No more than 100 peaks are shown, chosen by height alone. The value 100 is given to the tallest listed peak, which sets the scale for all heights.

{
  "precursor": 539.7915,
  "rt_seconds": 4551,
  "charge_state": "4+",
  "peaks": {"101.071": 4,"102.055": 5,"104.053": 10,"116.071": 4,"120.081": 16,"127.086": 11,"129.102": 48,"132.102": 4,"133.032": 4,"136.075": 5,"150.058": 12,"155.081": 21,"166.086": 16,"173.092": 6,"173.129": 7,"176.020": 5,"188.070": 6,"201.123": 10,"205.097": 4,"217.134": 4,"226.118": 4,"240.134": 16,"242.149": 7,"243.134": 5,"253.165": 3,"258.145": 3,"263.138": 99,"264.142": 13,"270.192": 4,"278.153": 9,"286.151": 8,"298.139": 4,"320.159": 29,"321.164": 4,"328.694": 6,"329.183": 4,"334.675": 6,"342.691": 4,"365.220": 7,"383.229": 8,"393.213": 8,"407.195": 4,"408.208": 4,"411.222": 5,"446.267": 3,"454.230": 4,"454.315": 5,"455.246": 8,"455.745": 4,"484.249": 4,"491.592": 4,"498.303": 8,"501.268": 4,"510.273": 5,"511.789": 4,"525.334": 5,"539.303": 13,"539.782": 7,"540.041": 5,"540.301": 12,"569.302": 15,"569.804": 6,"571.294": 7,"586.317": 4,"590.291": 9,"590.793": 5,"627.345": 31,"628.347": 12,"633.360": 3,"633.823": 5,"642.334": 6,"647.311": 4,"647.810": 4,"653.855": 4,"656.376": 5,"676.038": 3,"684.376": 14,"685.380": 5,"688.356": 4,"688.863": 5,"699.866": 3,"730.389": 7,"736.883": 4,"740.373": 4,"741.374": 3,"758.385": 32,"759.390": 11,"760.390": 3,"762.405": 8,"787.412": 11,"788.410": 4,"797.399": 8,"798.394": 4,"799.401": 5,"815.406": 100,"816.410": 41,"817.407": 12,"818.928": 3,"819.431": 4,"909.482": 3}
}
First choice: GNKRDLPGALDEKELIEKM
Confidence: almost certain, 99%
Mods: none
Formula: C92H158N26O31S
Theoretical neutral mass: 2155.1307 Da
Explained intensity: 18%
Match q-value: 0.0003
Source protein: ADP-ribosylation factor-like protein 8A (ARL8A, Q96BM9)
Protein positions: 129-147
Peaks accounted for: 102.055 imm. E, 104.053 imm. M, 150.058 y1, 278.153 y2, 286.151 b5(2+), 342.691 b6(2+), 407.195 y3, 411.222 b8-17(2+), 455.246 b9(2+), 455.745 b9(2+)+i, 491.592 y13(3+), 501.268 y8-18(2+), 510.273 y8(2+), 511.789 b10(2+), 569.302 b11(2+), 569.804 b11(2+)+i, 571.294 b5, 633.360 y5, 633.823 b12(2+), 684.376 b6, 685.380 b6+i, 688.356 y12(2+), 688.863 b13-18(2+), 736.883 y13(2+), 762.405 y6, 818.928 b15(2+), 819.431 b15(2+)+i, 909.482 b9

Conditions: Biological source: Homo sapiens. Recorded for this sample: material: prefrontal cortex, sarkosyl-insoluble filament extract; clinical group: FTLD-TDP type C; extract: sarkosyl-insoluble, chymotrypsin digest; fraction: 2. Protease for the digest: chymotrypsin. The fragmentation method was HCD, and the measurements were made on Q Exactive Plus.